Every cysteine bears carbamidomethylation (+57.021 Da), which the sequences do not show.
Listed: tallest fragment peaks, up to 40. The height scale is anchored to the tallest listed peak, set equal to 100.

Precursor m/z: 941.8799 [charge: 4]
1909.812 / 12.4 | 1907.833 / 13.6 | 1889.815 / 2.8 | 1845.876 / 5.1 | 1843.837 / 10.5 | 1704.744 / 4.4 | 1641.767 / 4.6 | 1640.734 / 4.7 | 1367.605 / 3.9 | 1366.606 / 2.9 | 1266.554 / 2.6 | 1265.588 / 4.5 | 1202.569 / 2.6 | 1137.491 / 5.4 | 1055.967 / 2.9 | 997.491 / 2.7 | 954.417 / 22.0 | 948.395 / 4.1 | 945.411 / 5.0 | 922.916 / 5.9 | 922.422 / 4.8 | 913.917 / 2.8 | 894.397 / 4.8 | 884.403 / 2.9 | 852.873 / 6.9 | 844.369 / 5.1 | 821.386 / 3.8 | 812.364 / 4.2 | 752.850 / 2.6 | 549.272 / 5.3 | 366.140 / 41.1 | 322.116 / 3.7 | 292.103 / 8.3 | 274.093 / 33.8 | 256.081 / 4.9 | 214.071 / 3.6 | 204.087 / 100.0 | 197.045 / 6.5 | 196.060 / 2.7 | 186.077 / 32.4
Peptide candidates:
  SN[Glycan:HexNAc4Hex5Fuc1NeuAc1]HTGFLHM[Oxidation]DCEIK (probable, 90%)
Modified residues: an N-glycan of composition HexNAc4Hex5Fuc1NeuAc1 on N2 and oxidation on M9
Formula: C150H238N26O81S2
Calculated mass: 3763.4745 Da
Error: +4.2 ppm
Share of listed intensity explained: 72%
Taxon: Homo sapiens
Measured neutral mass: 3763.490 Da
Ion assignments: 204.09 is HexNAc oxonium; 366.14 is HexHexNAc oxonium; 274.09 is NeuAc-H2O oxonium; 186.08 is HexNAc-H2O oxonium; 954.42 is Y1(2+); 1907.83 is Y1; 292.10 is NeuAc oxonium; 852.87 is Y0(2+); 549.27 is y4; 1265.59 is y10; 1704.74 is Y0; 948.40 is y7; 1367.61 is y11+i; 322.12 is b3-NH3; 1366.61 is y11; 1055.97 is Y2(2+)

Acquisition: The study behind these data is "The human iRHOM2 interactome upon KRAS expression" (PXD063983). Sample: Homo sapiens. Sample details: material: cells (anti-HA immunoprecipitate); genotype: HA-iRhom2 wild type; treatment: KRAS G12V expression; medium: DMEM high glucose with 10% FBS; extract: anti-HA pull-down, on-bead tryptic digest. Cleavage enzyme: trypsin. The measurements used Q Exactive as the mass spectrometer and HCD for fragmentation.